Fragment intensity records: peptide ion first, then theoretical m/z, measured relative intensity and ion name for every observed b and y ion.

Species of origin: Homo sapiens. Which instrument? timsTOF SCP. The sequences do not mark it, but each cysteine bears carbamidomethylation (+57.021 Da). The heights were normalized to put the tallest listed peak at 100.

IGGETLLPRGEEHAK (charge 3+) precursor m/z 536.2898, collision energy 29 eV
(218.150,87) (y2)
(458.225,71) (b5)
(518.780,84) (y9^2)
(718.878,100) (y13^2)
(747.389,26) (y14^2)
(923.469,78) (y8)

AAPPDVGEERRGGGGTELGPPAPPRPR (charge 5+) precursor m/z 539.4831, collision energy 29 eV
(311.693,100) (y5^2)
(395.738,80) (y7^2)
(444.264,72) (y8^2)
(472.775,51) (y9^2)
(525.326,49) (y4)
(529.317,69) (y10^2)
(622.378,54) (y5)
(693.415,33) (y6)
(790.468,51) (y7)

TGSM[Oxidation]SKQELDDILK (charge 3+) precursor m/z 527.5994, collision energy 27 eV
(260.197,18) (y2)
(373.281,59) (y3)
(393.144,69) (b4)
(433.190,62) (b8^2)
(480.176,57) (b5)
(488.308,62) (y4)
(594.827,75) (y10^2)
(603.335,60) (y5)
(608.271,58) (b6)
(668.345,76) (y11^2)
(711.861,83) (y12^2)
(716.419,35) (y6)
(736.329,16) (b7)
(740.372,100) (y13^2)
(845.461,47) (y7)
(865.372,43) (b8)
(973.520,47) (y8)
(978.456,17) (b9)